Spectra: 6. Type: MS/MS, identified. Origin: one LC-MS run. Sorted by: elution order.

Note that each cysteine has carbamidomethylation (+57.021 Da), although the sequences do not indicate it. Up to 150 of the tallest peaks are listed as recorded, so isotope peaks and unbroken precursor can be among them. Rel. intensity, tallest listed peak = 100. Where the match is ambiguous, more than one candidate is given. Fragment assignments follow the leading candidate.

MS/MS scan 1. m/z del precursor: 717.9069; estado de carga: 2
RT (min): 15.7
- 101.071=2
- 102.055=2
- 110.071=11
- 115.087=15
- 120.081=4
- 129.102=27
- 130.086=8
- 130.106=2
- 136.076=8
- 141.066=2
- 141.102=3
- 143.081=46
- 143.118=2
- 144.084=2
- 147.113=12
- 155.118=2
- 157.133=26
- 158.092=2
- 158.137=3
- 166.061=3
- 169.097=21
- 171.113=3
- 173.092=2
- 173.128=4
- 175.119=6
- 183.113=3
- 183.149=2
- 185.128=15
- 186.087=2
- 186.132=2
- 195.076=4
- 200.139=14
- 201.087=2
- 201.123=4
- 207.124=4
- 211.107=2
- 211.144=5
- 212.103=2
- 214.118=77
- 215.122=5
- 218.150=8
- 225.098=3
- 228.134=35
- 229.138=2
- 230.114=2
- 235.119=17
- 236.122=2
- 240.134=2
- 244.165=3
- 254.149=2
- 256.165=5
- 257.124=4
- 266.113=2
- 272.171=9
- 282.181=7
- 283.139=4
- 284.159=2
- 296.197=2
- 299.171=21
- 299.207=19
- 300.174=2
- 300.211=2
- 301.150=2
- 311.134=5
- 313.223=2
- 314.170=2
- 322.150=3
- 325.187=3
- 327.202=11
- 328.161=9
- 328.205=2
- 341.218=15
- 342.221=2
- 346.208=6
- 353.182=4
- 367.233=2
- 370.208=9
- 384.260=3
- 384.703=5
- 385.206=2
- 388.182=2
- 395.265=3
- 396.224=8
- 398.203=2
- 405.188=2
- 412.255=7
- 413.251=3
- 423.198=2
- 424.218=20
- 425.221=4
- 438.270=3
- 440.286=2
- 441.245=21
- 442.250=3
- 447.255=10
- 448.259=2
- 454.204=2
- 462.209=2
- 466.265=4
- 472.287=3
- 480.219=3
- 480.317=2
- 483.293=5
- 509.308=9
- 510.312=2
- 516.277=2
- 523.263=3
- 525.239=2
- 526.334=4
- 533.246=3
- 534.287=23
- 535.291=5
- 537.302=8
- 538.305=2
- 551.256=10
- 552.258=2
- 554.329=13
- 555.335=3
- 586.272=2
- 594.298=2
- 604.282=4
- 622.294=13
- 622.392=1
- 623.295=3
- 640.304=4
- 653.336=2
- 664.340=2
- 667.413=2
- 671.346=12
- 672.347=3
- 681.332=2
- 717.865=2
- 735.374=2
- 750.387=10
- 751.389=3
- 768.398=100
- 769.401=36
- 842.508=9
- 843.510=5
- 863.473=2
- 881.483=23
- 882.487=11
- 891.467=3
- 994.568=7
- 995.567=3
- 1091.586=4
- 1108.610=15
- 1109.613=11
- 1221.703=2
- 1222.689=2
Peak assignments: y1 +K 147.113, y2 +A 218.150, y4 +GA 346.208, y5 +T 447.255, y6 +S 534.287, y7 +H 671.346, y8 +P 768.398, y8^2 384.703, y9 +I 881.483, y10 +I 994.568, y11 +N 1108.610, y12 +I 1221.703, b2 +AA 143.081, b3 +A 214.118, b4 +I 327.202, b5 +N 441.245, b6 +I 554.329, b7 +I 667.413, y1-H2O 129.102, y1-NH3 130.086, y2-H2O 200.139, y2-NH3 201.123, y6-H2O 516.277, y7-H2O 653.336, y8-H2O 750.387, y9-H2O 863.473, y11-NH3 1091.586, b5-NH3 424.218, b6-NH3 537.302, a2 115.087, a4 299.207, a5 413.251, a6 526.334, internal AI-CO 157.133, internal IP-CO 183.149, internal AI 185.128, internal PH-CO 207.124, internal IP 211.144, internal TGA-H2O 212.103, internal HS 225.098, internal IN 228.134, internal TGA 230.114, internal PH 235.119, internal AAI 256.165, internal AIN 299.171, internal TGAA 301.150, internal PHS 322.150, internal INI 341.218, internal AAIN 370.208, internal AINI 412.255, internal PHST 423.198, internal NIIP 438.270, internal PHSTG 480.219, internal PHSTGA 551.256, Imm-H 110.071, y1-H2O+i 130.106, b2+i 144.084, internal AI-CO+i 158.137, internal AI+i 186.132, b3+i 215.122, internal IN+i 229.138, internal PH+i 236.122, internal AIN+i 300.174, a4+i 300.211, b4+i 328.205, internal INI+i 342.221, y8^2+i 385.206, b5-NH3+i 425.221, b5+i 442.250, y5+i 448.259, y6+i 535.291, b6-NH3+i 538.305, internal PHSTGA+i 552.258, b6+i 555.335, y7+i 672.347, y8-H2O+i 751.389, y8+i 769.401, y9+i 882.487, y10+i 995.567, y11+i 1109.613
Peptide call: AAAINIIPHSTGAAK (0.99)
Calculated mass: 1433.7991 Da
Explained intensity: 77%
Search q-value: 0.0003
Neutral mass: 1433.799 Da
Residues the ladder does not order: G12-A13

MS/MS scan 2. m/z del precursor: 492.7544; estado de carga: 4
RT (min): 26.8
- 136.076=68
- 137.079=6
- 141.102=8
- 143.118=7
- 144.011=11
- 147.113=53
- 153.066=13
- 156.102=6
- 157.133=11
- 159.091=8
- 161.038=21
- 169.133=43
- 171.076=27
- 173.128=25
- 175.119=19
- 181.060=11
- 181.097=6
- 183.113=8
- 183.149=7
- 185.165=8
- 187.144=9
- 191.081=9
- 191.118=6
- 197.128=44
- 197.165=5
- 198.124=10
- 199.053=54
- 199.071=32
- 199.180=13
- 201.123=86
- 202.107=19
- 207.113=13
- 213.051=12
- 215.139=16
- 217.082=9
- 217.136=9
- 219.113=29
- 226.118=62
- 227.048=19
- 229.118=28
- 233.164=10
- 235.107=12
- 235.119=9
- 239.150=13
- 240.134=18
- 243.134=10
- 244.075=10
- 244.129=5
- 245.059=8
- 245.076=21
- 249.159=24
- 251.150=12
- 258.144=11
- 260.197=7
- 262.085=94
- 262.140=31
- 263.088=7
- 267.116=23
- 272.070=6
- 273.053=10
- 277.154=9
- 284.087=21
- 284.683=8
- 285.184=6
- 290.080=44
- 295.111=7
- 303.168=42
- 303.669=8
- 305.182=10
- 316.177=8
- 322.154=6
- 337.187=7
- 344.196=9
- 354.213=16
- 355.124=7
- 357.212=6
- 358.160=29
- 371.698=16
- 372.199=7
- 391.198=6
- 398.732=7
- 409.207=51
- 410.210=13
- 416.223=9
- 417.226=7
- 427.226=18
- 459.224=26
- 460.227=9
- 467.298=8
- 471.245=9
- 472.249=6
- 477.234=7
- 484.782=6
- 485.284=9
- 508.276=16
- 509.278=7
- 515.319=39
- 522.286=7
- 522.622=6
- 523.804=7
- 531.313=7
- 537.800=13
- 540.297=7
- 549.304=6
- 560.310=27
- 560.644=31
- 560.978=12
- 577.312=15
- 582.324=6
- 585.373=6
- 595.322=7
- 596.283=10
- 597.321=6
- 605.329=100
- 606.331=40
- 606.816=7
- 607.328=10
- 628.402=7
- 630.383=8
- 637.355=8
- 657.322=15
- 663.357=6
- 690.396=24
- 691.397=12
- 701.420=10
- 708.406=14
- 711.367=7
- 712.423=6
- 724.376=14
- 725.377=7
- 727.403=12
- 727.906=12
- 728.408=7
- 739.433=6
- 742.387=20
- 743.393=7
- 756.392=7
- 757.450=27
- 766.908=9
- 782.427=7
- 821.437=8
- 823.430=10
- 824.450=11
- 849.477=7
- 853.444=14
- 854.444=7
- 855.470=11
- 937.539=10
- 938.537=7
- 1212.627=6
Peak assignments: y1 +K 147.113, y2 +D 262.140, y3 +F 409.207, y4 +V 508.276, y5 +P 605.329, y5^2 303.168, y6 +H 742.387, y6^2 371.698, y7 +L 855.470, y8^2 +L 484.782, y9^2 +E 549.304, y10 +D 1212.627, y10^2 606.816, y11^2 +L 663.357, y12^2 +K 727.403, y14^3 +PQ 560.310, b2 +CE 290.080, y2-H2O 244.129, y3-H2O 391.198, y6-H2O 724.376, y9-H2O^2 540.297, y13-H2O^2 782.427, b2-H2O 272.070, a2 262.085, internal PVF 344.196, internal PQK 354.213, internal KLD 357.212, internal LDE 358.160, internal PVFD 459.224, internal PQKL 467.298, internal LDEL 471.245, internal PQKLD 582.324, internal PQKLDE 711.367, a2+i 263.088, y5^2+i 303.669, y6^2+i 372.199, y3+i 410.210, internal PVFD+i 460.227, y4+i 509.278, y14^3+i 560.644, y14^3+2i 560.978, y5+i 606.331, y6-H2O+i 725.377, y12^2+i 727.906, y12^2+2i 728.408, y6+i 743.393
Peptide call: CEPQKLDELLHPVFDK (0.99)
Calculated mass: 1966.9822 Da
Explained intensity: 37%
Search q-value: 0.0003
Neutral mass: 1966.988 Da
Residues the ladder does not order: C1-E2, P3-Q4

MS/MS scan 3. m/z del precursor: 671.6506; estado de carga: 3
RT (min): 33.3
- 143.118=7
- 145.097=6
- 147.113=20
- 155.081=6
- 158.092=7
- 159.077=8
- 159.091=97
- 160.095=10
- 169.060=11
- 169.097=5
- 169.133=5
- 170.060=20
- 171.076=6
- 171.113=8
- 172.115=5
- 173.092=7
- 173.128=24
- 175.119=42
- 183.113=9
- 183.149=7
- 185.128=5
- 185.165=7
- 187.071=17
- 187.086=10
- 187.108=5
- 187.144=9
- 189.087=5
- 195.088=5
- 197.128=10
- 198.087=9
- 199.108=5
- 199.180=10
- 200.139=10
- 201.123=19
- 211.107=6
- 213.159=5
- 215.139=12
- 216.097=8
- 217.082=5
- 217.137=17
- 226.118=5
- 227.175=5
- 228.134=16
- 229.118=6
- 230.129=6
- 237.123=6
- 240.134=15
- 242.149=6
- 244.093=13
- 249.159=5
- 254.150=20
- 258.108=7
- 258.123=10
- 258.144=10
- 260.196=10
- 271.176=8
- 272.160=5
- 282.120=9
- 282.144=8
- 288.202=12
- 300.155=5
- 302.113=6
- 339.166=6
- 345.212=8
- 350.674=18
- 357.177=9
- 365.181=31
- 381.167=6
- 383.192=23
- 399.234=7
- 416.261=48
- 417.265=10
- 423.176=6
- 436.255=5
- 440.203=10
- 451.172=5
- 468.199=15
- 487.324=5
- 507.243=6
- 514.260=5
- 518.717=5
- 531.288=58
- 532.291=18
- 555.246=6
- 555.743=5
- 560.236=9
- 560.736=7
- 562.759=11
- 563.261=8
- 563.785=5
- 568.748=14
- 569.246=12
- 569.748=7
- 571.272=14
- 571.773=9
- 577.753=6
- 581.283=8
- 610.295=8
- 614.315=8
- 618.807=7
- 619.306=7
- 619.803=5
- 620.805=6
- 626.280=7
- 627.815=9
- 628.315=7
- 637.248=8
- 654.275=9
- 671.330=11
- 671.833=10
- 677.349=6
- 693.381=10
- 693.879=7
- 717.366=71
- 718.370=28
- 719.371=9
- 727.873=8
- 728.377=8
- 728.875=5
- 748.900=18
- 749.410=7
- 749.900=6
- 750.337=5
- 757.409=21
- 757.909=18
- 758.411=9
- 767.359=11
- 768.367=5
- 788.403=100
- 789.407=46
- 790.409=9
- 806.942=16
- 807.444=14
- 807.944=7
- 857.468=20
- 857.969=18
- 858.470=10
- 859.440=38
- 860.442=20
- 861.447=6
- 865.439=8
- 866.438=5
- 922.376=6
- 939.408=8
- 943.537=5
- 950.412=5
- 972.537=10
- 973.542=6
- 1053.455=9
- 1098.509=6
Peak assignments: y1 +R 175.119, y2 +L 288.202, y3 +Q 416.261, y4 +D 531.288, y5 +W 717.366, y6 +A 788.403, y7 +A 859.440, b4 468.199, b5 +W 654.275, b6 +L 767.359, b8 +GD 939.408, b9 +N 1053.455, b10^2 +T 577.753, y1-NH3 158.092, y2-NH3 271.176, y3-NH3 399.234, y4-NH3 514.260, y5-NH3^2 350.674, b9-NH3^2 518.717, b10-H2O^2 568.748, a4 440.203, a5 626.280, internal LG-CO 143.118, internal TA-CO 145.097, internal TA-H2O 155.081, internal LG 171.113, internal TA 173.092, internal GH 195.088, internal NT-H2O 198.087, internal NT 216.097, internal AW-CO 230.129, internal QL 242.149, internal DQ 244.093, internal AW 258.123, internal SGH 282.120, internal WD 302.113, internal DQL 357.177, internal GHW 381.167, Imm-W 159.091, Imm-W+i 160.095, y3+i 417.265, y4+i 532.291, b10-H2O^2+i 569.246, b10-H2O^2+2i 569.748, y5+i 718.370, y5+2i 719.371, b6+i 768.367, y6+i 789.407, y6+2i 790.409, y7+i 860.442, y7+2i 861.447
Peptide call: WSGHWLGDNTAAWDQLR (0.99)
Calculated mass: 2011.9289 Da
Explained intensity: 49%
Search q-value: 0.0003
Neutral mass: 2011.930 Da
Residues the ladder does not order: W1-H4, G7-D8

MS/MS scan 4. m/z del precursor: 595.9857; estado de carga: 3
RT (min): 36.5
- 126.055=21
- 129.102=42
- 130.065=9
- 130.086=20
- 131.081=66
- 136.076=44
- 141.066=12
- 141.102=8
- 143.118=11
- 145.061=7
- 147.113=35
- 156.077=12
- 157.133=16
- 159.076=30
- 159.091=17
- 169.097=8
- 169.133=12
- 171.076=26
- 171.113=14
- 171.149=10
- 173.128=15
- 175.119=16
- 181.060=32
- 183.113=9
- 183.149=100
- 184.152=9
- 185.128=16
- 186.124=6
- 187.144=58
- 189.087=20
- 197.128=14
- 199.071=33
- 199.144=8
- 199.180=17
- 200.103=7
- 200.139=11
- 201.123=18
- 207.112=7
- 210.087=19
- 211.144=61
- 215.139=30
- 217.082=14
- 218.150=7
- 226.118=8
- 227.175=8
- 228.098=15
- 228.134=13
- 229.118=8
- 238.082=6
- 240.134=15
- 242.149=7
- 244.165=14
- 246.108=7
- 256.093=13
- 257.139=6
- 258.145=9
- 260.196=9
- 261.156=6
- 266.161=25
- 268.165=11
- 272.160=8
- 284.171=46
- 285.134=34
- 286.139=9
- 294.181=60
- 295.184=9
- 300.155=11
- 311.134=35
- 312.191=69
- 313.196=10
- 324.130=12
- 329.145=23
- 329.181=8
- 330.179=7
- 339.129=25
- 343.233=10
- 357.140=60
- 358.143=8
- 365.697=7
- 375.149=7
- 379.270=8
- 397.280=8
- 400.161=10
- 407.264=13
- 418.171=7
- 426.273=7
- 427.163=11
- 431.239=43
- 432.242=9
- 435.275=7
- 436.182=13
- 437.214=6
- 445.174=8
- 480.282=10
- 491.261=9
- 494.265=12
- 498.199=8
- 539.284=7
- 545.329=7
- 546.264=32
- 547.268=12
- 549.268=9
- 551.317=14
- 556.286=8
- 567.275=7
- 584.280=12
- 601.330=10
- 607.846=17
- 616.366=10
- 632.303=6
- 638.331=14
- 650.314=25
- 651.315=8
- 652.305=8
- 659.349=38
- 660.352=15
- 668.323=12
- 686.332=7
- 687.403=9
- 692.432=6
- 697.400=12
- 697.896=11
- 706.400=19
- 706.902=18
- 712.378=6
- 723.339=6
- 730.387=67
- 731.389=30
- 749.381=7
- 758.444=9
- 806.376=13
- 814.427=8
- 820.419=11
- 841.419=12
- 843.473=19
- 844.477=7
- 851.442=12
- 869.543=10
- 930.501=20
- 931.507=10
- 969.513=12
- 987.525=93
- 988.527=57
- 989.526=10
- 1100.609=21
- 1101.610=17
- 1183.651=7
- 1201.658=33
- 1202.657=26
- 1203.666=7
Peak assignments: y1 +K 147.113, y2 +H 284.171, y3 +F 431.239, y4 +D 546.264, y5 +L 659.349, y5^2 330.179, y6 +A 730.387, y6^2 365.697, y7 +L 843.473, y8 +S 930.501, y9 +G 987.525, y9^2 494.265, y10 +I 1100.609, y11 +T 1201.658, y11^2 601.330, y13^2 +PL 706.400, b2 +ES 217.082, b4 +GT 375.149, b7 +PLT 686.332, b16^2 820.419, y1-H2O 129.102, y1-NH3 130.086, y2-H2O 266.161, y6-H2O 712.378, y9-H2O 969.513, y11-H2O 1183.651, y13-H2O^2 697.400, b2-H2O 199.071, b3-H2O 256.093, b4-H2O 357.140, b6-H2O 567.275, b7-H2O 668.323, a2 189.087, a3 246.108, internal IGS-H2O 240.134, internal IGS 258.145, internal TIG 272.160, internal TPL-H2O 294.181, internal ALD 300.155, internal TPL 312.191, internal GSLA 329.181, internal DFH 400.161, internal TPL-H2O+i 295.184, internal TPL+i 313.196, b4-H2O+i 358.143, y3+i 432.242, y4+i 547.268, y5+i 660.352, y13-H2O^2+i 697.896, y13^2+i 706.902, y6+i 731.389, y7+i 844.477, y8+i 931.507, y9+i 988.527, y9+2i 989.526, y10+i 1101.610, y11+i 1202.657, y11+2i 1203.666
Peptide call: ESGTPLTIGSLALDFHK (0.99)
Calculated mass: 1784.9309 Da
Explained intensity: 47%
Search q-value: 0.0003
Neutral mass: 1784.935 Da
Residues the ladder does not order: E1-S2, G3-T4, P5-L6

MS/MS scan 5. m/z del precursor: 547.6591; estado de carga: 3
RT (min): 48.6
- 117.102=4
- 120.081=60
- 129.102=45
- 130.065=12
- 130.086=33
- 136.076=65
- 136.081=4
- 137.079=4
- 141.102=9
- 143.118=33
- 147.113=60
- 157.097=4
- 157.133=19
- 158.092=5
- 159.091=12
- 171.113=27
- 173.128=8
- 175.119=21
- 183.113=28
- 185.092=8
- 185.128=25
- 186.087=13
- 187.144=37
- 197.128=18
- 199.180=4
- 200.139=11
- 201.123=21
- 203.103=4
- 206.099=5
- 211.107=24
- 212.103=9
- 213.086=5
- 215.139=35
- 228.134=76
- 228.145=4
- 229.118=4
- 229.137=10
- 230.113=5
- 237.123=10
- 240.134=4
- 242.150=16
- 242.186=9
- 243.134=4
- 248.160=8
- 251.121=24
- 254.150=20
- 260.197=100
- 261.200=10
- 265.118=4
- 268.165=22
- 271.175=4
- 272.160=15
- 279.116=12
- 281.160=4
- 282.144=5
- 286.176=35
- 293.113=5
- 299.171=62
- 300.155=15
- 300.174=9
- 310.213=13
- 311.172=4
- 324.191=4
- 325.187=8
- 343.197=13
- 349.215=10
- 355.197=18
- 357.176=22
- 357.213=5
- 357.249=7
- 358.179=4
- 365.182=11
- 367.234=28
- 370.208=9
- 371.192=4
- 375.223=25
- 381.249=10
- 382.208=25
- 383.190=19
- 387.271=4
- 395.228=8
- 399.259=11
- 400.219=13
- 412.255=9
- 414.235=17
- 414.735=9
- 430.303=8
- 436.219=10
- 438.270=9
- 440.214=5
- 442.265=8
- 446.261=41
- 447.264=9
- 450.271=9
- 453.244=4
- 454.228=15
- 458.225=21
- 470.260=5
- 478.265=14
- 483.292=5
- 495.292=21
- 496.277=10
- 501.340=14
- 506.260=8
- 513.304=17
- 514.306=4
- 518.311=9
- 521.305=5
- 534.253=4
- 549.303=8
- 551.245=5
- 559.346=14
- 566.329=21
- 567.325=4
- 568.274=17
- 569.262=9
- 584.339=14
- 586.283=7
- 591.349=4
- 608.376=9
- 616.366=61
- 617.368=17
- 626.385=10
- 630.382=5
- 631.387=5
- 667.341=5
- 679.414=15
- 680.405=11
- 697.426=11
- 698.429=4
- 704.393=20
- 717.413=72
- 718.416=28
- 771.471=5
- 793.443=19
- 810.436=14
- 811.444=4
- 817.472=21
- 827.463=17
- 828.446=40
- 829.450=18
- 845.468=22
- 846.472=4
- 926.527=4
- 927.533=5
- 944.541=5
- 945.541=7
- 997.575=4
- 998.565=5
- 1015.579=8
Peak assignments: y1 +K 147.113, y2 +I 260.197, y3 +D 375.223, y4 +A 446.261, y5 +L 559.346, y6 +G 616.366, y7 +T 717.413, y8 +Q 845.468, y9 +V 944.541, y10 +A 1015.579, b2 +LN 228.134, b3 +A 299.171, b4 +L 412.255, b5 +T 513.304, b6 +L 626.385, b7 +A 697.426, y1-H2O 129.102, y1-NH3 130.086, y2-H2O 242.186, y3-H2O 357.213, y8-H2O 827.463, y8-NH3 828.446, y8-H2O^2 414.235, y9-H2O 926.527, y10-H2O 997.575, b2-NH3 211.107, b3-H2O 281.160, b3-NH3 282.144, b4-NH3 395.228, b5-H2O 495.292, b5-NH3 496.277, b6-H2O 608.376, b7-H2O 679.414, a2 200.139, a3 271.175, internal AV-CO 143.118, internal AL-CO 157.133, internal NA-CO 158.092, internal AV 171.113, internal AL 185.128, internal NA 186.087, internal LT-CO 187.144, internal LT-H2O 197.128, internal DI-CO 201.123, internal QT-H2O 212.103, internal LT 215.139, internal DI 229.118, internal QT 230.113, internal GLA 242.150, internal TGL-H2O 254.150, internal ALT-H2O 268.165, internal TGL 272.160, internal ALT 286.176, internal LAD 300.155, internal TGLA 343.197, internal GLAD 357.176, internal ALTL 399.259, internal NALT 400.219, b2+i 229.137, y2+i 261.200, b3+i 300.174, internal GLAD+i 358.179, y8-H2O^2+i 414.735, y4+i 447.264, b5+i 514.306, y6+i 617.368, b7+i 698.429, y7+i 718.416, y8-NH3+i 829.450, y8+i 846.472, y9-H2O+i 927.533
Peptide call: LNALTLAVQTGLADIK (0.99)
Calculated mass: 1639.9509 Da
Explained intensity: 62%
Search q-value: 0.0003
Neutral mass: 1639.955 Da
Residues the ladder does not order: L1-N2

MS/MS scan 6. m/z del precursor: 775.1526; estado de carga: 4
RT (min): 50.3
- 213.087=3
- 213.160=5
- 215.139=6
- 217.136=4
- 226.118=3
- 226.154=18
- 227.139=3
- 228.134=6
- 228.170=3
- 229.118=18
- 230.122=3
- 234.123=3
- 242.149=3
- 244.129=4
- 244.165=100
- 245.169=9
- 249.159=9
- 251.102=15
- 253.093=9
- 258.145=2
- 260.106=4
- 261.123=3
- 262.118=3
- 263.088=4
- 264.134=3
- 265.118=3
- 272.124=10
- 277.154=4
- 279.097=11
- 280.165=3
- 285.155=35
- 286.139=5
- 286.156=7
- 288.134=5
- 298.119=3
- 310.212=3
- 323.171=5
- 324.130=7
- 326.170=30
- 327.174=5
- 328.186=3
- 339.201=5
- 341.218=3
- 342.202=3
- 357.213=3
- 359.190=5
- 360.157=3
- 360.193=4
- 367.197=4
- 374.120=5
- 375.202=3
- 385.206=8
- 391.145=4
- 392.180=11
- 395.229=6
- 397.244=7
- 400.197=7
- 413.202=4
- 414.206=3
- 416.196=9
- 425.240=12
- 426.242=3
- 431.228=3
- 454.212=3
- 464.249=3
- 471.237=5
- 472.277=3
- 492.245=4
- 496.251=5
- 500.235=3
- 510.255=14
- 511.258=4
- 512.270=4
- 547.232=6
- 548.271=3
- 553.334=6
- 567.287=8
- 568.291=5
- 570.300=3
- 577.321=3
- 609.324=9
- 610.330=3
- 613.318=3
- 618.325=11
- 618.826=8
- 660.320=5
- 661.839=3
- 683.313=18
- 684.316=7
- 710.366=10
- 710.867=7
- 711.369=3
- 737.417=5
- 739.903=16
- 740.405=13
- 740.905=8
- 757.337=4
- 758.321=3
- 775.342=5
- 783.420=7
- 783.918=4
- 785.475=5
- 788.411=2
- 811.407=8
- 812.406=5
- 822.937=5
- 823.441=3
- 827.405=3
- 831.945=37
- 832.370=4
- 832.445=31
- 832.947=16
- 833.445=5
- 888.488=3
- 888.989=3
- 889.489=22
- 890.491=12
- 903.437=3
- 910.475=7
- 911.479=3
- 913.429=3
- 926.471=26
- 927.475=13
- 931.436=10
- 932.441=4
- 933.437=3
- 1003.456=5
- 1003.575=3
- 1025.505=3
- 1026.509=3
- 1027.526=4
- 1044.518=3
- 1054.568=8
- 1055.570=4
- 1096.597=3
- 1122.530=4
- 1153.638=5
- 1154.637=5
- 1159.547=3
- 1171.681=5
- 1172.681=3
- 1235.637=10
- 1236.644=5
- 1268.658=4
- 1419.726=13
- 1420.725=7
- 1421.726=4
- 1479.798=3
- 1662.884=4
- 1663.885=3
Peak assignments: y2 +PK 244.165, y3 +D 359.190, y4 +H 496.251, y5 +A 567.287, y8 +PYV 926.471, y9 +K 1054.568, y10 +V 1153.638, y10^2 577.321, y11 +D 1268.658, y13^2 +PL 739.903, y14^2 +S 783.420, y15 +P 1662.884, y15^2 831.945, y16^2 +L 888.488, y18^2 +DY 1027.526, b3 +GVQ 285.155, b4 +M 416.196, b5 +M 547.232, b6 +L 660.320, b8 +DG 832.370, b9 +V 931.436, b10 +I 1044.518, b11 +D 1159.547, y2-H2O 226.154, y2-NH3 227.139, y7-H2O 811.407, y15-H2O^2 822.937, b7-H2O 757.337, b7-NH3 758.321, b9-H2O 913.429, a9 903.437, internal DGV 272.124, internal LDG 286.139, internal AHD 324.130, internal PLD 326.170, internal VID 328.186, internal MLD 360.157, internal PYV 360.193, internal LDGV 385.206, internal QMM 391.145, internal IDY 392.180, internal LPSP 395.229, internal SPLD 413.202, internal PLDV 425.240, internal PYVA 431.228, internal YVAH 471.237, internal PSPLD 510.255, internal PLDVK 553.334, internal PYVAH 568.291, internal PSPLDV 609.324, internal PYVAHD 683.313, y2+i 245.169, b3+i 286.156, internal PLD+i 327.174, internal PLDV+i 426.242, internal PSPLD+i 511.258, internal PSPLDV+i 610.330, internal PYVAHD+i 684.316, y13^2+i 740.405, y13^2+2i 740.905, y14^2+i 783.918, y7-H2O+i 812.406, y15-H2O^2+i 823.441, y15^2+i 832.445, y15^2+2i 832.947, y15^2+3i 833.445, y16^2+i 888.989, y8+i 927.475, b9+i 932.441, b9+2i 933.437, y9+i 1055.570, y10+i 1154.637, y15+i 1663.885
Peptide call: GVQMMLDGVIDYLPSPLDVKPYVAHDPK (0.99)
Calculated mass: 3096.5664 Da
Explained intensity: 63%
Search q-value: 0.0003
Neutral mass: 3096.581 Da
Residues the ladder does not order: G1-Q3, D7-G8, P16-L17, P21-V23, P27-K28

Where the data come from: Proteins were proteolysed with trypsin. For these measurements the instrument was Q Exactive and fragmentation was done by HCD.